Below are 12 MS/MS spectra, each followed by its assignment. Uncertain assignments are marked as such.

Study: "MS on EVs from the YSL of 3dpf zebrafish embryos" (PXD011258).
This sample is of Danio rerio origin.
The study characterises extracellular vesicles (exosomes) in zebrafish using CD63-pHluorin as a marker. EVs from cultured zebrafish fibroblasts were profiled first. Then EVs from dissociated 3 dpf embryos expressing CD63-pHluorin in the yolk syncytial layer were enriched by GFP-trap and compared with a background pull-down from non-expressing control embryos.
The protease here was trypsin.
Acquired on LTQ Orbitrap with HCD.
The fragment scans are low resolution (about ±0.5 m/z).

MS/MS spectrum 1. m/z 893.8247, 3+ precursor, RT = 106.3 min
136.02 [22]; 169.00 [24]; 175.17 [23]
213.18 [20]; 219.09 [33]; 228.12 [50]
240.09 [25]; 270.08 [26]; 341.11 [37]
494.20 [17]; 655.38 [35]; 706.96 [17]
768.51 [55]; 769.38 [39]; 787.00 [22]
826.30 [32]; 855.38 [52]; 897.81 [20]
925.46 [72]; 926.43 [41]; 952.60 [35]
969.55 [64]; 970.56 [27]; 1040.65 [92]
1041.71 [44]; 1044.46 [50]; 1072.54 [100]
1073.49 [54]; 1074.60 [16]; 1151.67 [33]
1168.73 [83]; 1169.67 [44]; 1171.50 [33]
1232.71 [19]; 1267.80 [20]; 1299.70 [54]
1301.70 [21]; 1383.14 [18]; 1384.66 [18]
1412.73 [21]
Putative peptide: [Acetyl]-LRDIDNGVFVQLVQANSPAALAGLR (confidence 0.60); alternatively other (confidence 0.40)
Precursor neutral mass: 2678.452 Da
Peak identities: y1+ at 175.17; b5+ at 655.38; b12++ at 706.96; y8+ at 768.51; b7+ at 826.30; y9+ at 855.38; b8+ at 925.46; b8+ iso1 at 926.43; y10+ at 969.55; y10+ iso1 at 970.56; y11+ or b19++ at 1040.65; b9+ at 1072.54; b9+ iso1 at 1073.49; y12+ at 1168.73; y12+ iso1 at 1169.67; b10+ at 1171.50; y13+ at 1267.80; b11+ at 1299.70; b12+ at 1412.73

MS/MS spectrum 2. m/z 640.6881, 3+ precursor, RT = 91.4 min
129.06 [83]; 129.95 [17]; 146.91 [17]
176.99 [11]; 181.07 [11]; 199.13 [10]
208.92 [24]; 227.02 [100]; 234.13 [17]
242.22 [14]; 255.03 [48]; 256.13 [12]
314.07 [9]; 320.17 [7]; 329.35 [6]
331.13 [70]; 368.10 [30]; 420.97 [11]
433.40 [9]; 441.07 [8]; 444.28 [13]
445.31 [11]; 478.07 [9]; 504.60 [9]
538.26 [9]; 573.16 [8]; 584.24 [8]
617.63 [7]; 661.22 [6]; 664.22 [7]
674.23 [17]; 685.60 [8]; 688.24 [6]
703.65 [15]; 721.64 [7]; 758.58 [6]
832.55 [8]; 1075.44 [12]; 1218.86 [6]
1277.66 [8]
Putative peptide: [Delta:H(2)C(2)]-DLLFKDSADGFLKIPSK (confidence 0.90)
Monoisotopic mass: 1919.0404 Da
Precursor neutral mass: 1919.042 Da
Peak identities: y1-H2O+ at 129.06; y1+ at 146.91; a2+ at 227.02; y2+ at 234.13; b2+ at 255.03; y3-NH3+ at 314.07; y3+ at 331.13; b3+ at 368.10; y4+ at 444.28; y10++ at 538.26; y11-H2O++ or y11-NH3++ at 573.16; y6+ at 685.60; y13++ at 703.65; y7+ at 832.55; y10+ at 1075.44; y12+ at 1277.66

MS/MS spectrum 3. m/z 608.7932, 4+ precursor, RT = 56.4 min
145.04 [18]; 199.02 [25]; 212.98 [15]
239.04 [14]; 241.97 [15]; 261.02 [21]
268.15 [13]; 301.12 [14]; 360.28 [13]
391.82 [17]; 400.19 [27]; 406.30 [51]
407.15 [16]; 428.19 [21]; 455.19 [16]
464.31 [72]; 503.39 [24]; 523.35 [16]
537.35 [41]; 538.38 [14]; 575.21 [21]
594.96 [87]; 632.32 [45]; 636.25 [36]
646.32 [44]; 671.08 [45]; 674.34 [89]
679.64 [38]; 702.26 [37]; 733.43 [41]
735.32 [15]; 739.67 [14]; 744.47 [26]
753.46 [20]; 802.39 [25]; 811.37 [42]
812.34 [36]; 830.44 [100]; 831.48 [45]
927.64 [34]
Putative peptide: [Acetyl]-NRDFVHFDDTSEPPTETVRK (confidence 0.85); alternatively other (confidence 0.15)
Formula: C105H158N30O37
Monoisotopic mass: 2431.1404 Da
Precursor neutral mass: 2431.144 Da
Peak identities: a3+ at 400.19; b6++ at 406.30; b3+ at 428.19; y8++ at 464.31; y4+ at 503.39; b8++ at 537.35; b4+ at 575.21; b9++ at 594.96; y5+ at 632.32; b10-H2O++ at 636.25; b5+ at 674.34; y6+ at 733.43; b12-H2O++ at 744.47; b12++ at 753.46; b6+ or y14++ at 811.37; y7+ at 830.44; y7+ iso1 at 831.48; y8+ at 927.64

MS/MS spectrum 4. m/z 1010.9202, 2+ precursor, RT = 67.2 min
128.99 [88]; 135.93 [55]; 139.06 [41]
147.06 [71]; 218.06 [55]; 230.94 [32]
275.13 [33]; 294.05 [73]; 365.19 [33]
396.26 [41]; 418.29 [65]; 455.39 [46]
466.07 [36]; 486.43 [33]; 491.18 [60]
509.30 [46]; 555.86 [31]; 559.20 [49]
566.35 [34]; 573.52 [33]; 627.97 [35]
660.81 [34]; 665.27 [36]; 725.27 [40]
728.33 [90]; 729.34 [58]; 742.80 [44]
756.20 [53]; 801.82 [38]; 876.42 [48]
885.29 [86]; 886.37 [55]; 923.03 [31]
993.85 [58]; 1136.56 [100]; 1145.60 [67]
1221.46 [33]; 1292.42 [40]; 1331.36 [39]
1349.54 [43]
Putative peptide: [Delta:H(2)C(2)]-C[Carbamidomethyl]AC[Carbamidomethyl]SNHEPYFGYSGAFK (confidence 0.80); alternatively other (confidence 0.20)
Precursor neutral mass: 2019.826 Da
Peak identities: Y immonium at 135.93; y1+ at 147.06; y2+ at 294.05; y3+ at 365.19; y5+ at 509.30; b6+ at 756.20; y8+ at 876.42; b7+ at 885.29; b7+ iso1 at 886.37; y10+ at 1136.56; b10+ at 1292.42; b11+ at 1349.54

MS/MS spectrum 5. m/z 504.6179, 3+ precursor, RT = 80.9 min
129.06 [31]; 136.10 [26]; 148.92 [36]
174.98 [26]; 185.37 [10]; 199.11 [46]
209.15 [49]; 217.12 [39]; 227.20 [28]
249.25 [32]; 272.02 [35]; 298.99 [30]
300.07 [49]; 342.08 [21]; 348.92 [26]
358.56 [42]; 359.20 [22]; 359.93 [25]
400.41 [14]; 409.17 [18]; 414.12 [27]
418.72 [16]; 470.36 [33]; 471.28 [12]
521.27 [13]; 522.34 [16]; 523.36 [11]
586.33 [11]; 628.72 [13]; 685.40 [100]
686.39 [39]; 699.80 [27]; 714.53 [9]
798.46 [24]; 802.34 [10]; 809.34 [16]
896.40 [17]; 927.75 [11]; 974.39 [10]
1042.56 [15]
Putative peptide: [Delta:H(2)C(2)]-ISMLDKIYIHPR (confidence 0.90)
Monoisotopic mass: 1510.8330 Da
Precursor neutral mass: 1510.832 Da
Peak identities: Y immonium at 136.10; y1+ at 174.98; a2+ at 199.11; b2-H2O+ at 209.15; b2+ at 227.20; y2+ at 272.02; b6-H2O++ at 348.92; y3+ at 409.17; b7++ at 414.12; y8++ at 521.27; y4+ at 522.34; b5+ at 586.33; y5+ at 685.40; y5+ iso1 at 686.39; b6+ at 714.53; y6+ at 798.46

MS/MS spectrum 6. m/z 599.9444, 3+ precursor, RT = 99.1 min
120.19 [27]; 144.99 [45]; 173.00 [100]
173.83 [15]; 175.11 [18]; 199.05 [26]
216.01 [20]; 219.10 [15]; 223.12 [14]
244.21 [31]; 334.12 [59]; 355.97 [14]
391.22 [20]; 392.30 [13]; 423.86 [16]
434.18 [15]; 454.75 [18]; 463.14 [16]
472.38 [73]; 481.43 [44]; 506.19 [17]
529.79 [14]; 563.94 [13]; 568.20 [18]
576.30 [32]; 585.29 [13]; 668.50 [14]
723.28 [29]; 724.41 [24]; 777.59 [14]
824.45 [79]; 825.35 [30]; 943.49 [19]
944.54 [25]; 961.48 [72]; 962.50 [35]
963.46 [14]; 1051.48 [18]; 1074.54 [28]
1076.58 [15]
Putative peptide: N[Deamidated]GAFADFIHTFANSER (confidence 0.98)
Formula: C80H112N22O26
Monoisotopic mass: 1796.8118 Da
Precursor neutral mass: 1796.811 Da
Peak identities: F immonium at 120.19; a2+ at 144.99; b2+ at 173.00; y1+ at 175.11; b3+ at 244.21; y3+ or b4+ at 391.22; a5+ at 434.18; y8-H2O++ at 472.38; y8++ at 481.43; y5+ at 576.30; y6+ at 723.28; y7+ at 824.45; y7+ iso1 at 825.35; y8-H2O+ at 943.49; y8+ at 961.48; y8+ iso1 at 962.50; y9+ at 1074.54

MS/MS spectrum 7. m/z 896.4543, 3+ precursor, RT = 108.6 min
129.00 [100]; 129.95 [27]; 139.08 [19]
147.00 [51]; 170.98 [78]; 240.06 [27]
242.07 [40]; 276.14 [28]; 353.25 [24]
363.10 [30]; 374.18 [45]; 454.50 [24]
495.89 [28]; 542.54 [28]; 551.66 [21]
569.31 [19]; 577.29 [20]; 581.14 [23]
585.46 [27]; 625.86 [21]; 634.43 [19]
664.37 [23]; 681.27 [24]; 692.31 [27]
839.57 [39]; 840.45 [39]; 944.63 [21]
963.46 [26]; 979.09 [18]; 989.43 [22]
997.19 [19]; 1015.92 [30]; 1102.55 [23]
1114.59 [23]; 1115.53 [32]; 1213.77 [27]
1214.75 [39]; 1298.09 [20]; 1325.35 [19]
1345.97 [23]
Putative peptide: LGAC[Carbamidomethyl]NNTLKQ[Deamidated]LMEVFKFDTISEK (confidence 0.45); alternatively LGAC[Carbamidomethyl]N[Deamidated]NTLKQLMEVFKFDTISEK (confidence 0.20); alternatively LGAC[Carbamidomethyl]NN[Deamidated]TLKQLMEVFKFDTISEK (confidence 0.20); alternatively other (confidence 0.15)
Precursor neutral mass: 2686.341 Da
Peak identities, taking the likeliest candidate: y1-H2O+ at 129.00; y1+ at 147.00; b2+ at 170.98; b3+ at 242.07; y2+ at 276.14; y3+ at 363.10; a4+ at 374.18; b10++ at 551.66; y5+ at 577.29; b12-H2O++ at 664.37; y6+ at 692.31; y7+ at 839.57; y16++ at 979.09; b17-H2O++ at 989.43; y9+ at 1114.59; y10+ at 1213.77; b11+ or y20-H2O++ at 1214.75

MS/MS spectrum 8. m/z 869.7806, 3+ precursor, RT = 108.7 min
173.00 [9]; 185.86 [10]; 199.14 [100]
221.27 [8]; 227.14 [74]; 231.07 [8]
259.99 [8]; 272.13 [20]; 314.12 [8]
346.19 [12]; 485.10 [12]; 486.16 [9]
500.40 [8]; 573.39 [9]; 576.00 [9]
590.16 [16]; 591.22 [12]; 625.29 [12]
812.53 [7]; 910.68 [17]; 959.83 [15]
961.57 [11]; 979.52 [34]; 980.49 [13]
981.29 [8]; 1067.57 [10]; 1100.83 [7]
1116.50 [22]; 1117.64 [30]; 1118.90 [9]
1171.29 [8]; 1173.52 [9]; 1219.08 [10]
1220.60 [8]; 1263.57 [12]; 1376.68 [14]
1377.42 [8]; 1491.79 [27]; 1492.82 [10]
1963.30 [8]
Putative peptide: [Delta:H(2)C(2)]-SLFTDVVAEKDLFHC[Carbamidomethyl]VSFTLPR (confidence 0.85); alternatively other (confidence 0.15)
Monoisotopic mass: 2606.3203 Da
Precursor neutral mass: 2606.320 Da
Peak identities: a2+ at 199.14; b2+ at 227.14; y2+ at 272.13; a3+ at 346.19; b5+ at 590.16; y15++ at 910.68; y16++ at 959.83; y8-H2O+ at 961.57; y8+ at 979.52; y8+ iso1 at 980.49; y9+ or b10+ at 1116.50; y19++ at 1117.64; y10+ at 1263.57; y11+ at 1376.68; y12+ or b13+ at 1491.79

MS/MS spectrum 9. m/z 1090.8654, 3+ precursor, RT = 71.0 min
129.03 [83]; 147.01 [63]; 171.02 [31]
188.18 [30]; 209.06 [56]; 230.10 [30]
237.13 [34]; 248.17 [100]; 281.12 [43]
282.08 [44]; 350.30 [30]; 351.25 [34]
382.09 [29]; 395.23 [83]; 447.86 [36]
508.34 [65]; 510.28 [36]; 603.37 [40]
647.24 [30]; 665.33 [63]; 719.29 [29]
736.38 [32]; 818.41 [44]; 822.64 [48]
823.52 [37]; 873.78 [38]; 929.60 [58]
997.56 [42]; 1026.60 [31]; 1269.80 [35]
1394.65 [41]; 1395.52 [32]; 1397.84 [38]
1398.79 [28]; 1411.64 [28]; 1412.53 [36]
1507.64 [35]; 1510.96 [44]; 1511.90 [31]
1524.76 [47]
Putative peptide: [Acetyl]-QQTQHAVEGDC[Carbamidomethyl]DIHVLKQDGQFSVLFTK (confidence 0.40); alternatively other (confidence 0.60)
Precursor neutral mass: 3269.574 Da
Peak identities: y1+ at 147.01; b1+ at 171.02; y2+ at 248.17; b2-H2O+ at 281.12; b3-H2O+ at 382.09; y3+ at 395.23; y4+ at 508.34; b4-H2O+ at 510.28; b5-H2O+ at 647.24; b5+ at 665.33; b6-NH3+ at 719.29; b6+ at 736.38; y15++ at 873.78; y9+ at 1026.60; y11+ at 1269.80; y12+ at 1397.84; y12+ iso1 at 1398.79; b12+ at 1411.64; y13+ at 1510.96; y13+ iso1 at 1511.90; b13+ at 1524.76

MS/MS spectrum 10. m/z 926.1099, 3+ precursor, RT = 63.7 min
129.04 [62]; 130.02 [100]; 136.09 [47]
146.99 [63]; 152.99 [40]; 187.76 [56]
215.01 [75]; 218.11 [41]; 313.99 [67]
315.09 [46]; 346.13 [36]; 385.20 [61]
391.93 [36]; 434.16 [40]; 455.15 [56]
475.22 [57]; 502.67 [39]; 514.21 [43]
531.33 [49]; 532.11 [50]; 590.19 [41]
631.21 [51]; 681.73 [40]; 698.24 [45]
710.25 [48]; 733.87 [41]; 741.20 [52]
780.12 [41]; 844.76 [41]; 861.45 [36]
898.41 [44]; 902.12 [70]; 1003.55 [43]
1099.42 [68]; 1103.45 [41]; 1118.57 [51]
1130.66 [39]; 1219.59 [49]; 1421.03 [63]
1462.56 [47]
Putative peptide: [Acetyl]-GDVAFVKDQTVIQNTDGNNNEAWAK (confidence 0.90)
Formula: C119H182N34O43
Monoisotopic mass: 2775.3100 Da
Precursor neutral mass: 2775.308 Da
Peak identities: y1-H2O+ at 129.04; y1+ at 146.99; b2+ at 215.01; y2+ at 218.11; b3+ at 313.99; b4+ at 385.20; y4+ at 475.22; b5-H2O+ at 514.21; b5+ at 532.11; b6+ at 631.21; y9+ at 1003.55; b10+ at 1103.45; y10+ at 1118.57; y11+ at 1219.59

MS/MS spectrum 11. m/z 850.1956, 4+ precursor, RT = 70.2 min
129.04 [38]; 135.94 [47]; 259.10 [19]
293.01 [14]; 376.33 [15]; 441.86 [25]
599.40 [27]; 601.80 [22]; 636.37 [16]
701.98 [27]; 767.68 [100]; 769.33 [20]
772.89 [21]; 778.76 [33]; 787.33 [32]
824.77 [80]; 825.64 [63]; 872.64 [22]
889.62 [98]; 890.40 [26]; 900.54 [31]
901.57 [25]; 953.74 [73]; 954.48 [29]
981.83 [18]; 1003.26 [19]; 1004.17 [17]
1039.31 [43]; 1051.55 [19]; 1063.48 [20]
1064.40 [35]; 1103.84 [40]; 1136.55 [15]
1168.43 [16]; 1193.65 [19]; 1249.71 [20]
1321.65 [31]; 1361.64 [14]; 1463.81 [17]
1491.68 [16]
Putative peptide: RTEVLTSLYEEAVKEDN[Deamidated]TIHWTRPQKPR (confidence 0.40); alternatively RTEVLTSLYEEAVKEDNTIHWTRPQKPR via the M+1 peak (confidence 0.35); alternatively RTEVLTSLYEEAVKEDNTIHWTRPQ[Deamidated]KPR (confidence 0.10); alternatively other (confidence 0.15)
Precursor neutral mass: 3396.753 Da
Peak identities, taking the likeliest candidate: a1+ at 129.04; Y immonium at 135.94; y7++ or b8-H2O++ at 441.86; b5+ at 599.40; y15+++ at 636.37; b7-H2O+ at 769.33; b7+ at 787.33; y14++ at 889.62; b8+ at 900.54; y15++ at 953.74; y17++ at 1039.31; y8-NH3+ at 1051.55; b9+ at 1063.48; y18++ at 1103.84; y19++ at 1168.43; y20++ or b21-H2O++ at 1249.71; b11+ at 1321.65; a13+ at 1463.81; b13+ at 1491.68

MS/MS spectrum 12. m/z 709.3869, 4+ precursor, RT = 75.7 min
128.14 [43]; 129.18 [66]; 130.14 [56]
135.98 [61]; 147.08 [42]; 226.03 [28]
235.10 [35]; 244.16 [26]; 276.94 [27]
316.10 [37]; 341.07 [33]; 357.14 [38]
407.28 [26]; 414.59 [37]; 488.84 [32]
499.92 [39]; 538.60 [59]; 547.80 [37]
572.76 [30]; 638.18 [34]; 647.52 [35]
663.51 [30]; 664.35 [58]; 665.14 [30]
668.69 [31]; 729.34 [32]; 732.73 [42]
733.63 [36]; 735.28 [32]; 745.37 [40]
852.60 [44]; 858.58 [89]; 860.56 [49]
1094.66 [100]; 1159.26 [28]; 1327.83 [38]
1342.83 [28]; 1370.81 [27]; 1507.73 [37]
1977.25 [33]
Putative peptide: none found
Precursor neutral mass: 2833.518 Da